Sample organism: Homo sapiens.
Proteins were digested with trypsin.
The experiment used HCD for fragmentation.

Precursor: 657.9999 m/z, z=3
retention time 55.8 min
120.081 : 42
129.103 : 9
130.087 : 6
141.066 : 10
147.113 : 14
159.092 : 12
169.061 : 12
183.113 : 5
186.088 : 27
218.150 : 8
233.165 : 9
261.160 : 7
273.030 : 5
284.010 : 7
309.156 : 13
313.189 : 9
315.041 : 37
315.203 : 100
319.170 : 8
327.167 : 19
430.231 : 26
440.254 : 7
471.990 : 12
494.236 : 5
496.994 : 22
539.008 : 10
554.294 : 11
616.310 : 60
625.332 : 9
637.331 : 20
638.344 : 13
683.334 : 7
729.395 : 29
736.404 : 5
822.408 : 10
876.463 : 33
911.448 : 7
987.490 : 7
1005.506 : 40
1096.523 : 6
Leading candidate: (ac)-TNPSQLNAVEFLWDPAK
Posterior probability: 99%
PTMs: acetylation on the N-terminus; Formula: C90H134N22O28; Precursor error: +2.1 ppm; Protein match: Upstream-binding protein 1 (UBP1, Q9NZI7); Protein's organism: Homo sapiens
Interpreted peaks: y3 (315.203), y5 (616.310), F immonium (120.081), y8 (1005.506), y7 (876.463), y6 (729.395), int. NA (186.088), y4 (430.231), a3 (327.167), y1 (147.113), W immonium (159.092), int. FL-28 (233.165), y1-18 (129.103), y2 (218.150), int. FL (261.160), y8-18 (987.490), b6 (683.334), y1-17 (130.087), b10 (1096.523)